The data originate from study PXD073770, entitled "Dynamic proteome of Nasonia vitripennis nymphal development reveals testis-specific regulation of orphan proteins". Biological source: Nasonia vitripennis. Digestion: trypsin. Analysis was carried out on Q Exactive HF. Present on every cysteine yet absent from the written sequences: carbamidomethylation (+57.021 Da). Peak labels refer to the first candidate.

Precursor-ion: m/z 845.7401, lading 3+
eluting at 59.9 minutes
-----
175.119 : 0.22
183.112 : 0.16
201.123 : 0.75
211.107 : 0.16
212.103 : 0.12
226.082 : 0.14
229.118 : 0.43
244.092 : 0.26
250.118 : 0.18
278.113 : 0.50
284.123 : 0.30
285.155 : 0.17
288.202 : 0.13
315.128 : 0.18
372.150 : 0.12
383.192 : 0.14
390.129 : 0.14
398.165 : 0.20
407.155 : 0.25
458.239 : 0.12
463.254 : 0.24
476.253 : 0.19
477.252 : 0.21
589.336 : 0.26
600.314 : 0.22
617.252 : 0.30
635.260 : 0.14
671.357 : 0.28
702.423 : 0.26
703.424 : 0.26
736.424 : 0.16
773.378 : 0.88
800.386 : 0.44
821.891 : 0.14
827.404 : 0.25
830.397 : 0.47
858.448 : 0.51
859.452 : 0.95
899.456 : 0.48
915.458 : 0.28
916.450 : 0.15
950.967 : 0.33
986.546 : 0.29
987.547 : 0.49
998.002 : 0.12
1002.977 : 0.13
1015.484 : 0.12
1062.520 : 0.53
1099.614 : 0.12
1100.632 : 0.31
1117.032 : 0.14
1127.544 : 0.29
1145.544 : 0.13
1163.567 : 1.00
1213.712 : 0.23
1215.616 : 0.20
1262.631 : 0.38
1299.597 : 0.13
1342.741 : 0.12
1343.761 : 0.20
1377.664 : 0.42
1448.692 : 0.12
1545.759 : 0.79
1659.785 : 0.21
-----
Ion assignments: 463.254 y5 | 600.314 y6 +H | 671.357 y7 +A | 800.386 y8 +E | 899.456 y9 +V | 1062.520 y10 +Y | 1163.567 y11 +T | 1262.631 y12 +V | 1377.664 y13 +D | 1448.692 y14 +A | 1545.759 y15 +P | 773.378 y15++ | 1659.785 y16 +N | 830.397 y16++ | 915.458 y18++ +GI | 950.967 y19++ +A | 1015.484 y20++ +E | 229.118 b2 +EV | 635.260 b5 +YNE | 1145.544 y11-H2O | 821.891 y16-NH3++ | 211.107 b2-H2O | 617.252 b5-H2O | 201.123 a2 | 212.103 internal NP | 226.082 internal NE-H2O | 244.092 internal NE | 250.118 internal YN-CO | 278.113 internal YN | 284.123 internal PAD | 285.155 internal GIN | 315.128 internal NEA | 372.150 internal NEAG | 383.192 internal PADV | 398.165 internal NPAD | 407.155 internal YNE
Candidate peptides:
#1 EVYNEAGINPADVTYVEAHGTGTK [0.99]
Mods: none; Elemental formula: C110H167N29O40; Monoisotopic mass: 2534.1925 Da; Precursor error: +2.3 ppm; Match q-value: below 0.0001; Protein: Fatty acid synthase (100121447, A0A7M7GC03); Precursor neutral mass: 2534.198 Da; Residues whose order the peaks leave open: E1-V2, Y3-N4, G7-I8, G20-K24